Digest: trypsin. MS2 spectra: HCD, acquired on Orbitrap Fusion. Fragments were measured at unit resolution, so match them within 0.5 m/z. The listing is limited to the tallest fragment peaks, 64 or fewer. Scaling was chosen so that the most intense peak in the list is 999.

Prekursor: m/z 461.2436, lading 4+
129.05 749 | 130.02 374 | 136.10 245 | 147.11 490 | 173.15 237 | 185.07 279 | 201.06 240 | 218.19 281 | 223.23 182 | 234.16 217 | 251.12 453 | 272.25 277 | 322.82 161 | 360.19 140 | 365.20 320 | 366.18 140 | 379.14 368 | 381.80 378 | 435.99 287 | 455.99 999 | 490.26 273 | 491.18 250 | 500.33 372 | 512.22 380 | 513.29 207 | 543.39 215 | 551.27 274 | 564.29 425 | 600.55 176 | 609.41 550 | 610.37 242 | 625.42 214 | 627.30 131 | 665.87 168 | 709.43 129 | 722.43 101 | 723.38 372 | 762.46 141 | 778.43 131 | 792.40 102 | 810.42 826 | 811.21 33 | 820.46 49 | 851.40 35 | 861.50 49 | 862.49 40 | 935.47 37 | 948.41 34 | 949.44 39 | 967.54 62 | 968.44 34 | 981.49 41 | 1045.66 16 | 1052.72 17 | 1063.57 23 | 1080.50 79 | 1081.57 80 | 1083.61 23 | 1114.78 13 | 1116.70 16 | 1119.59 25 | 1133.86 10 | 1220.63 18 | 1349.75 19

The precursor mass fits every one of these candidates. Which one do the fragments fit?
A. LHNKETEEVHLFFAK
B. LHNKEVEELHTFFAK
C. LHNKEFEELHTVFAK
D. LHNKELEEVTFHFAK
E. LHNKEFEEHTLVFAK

LHNKETEEVHLFFAK, choice A.

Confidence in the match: confident, 99%
Explained peaks: y1-H2O 129.05; y1 147.11; y2-NH3 201.06; y2 218.19; a2 223.23; b2-NH3 234.16; b2 251.12; y3 or b3 365.20; y6²⁺ 381.80; y4 512.22; y9-H2O²⁺ 551.27; b10-H2O²⁺ 600.55; b10²⁺ 609.41; y5 625.42; b11²⁺ 665.87; b6 723.38; y6 762.46; y7 861.50; b8 981.49; b9-NH3 1063.57; b9 1080.50; y9 1119.59; y10 1220.63; y11 1349.75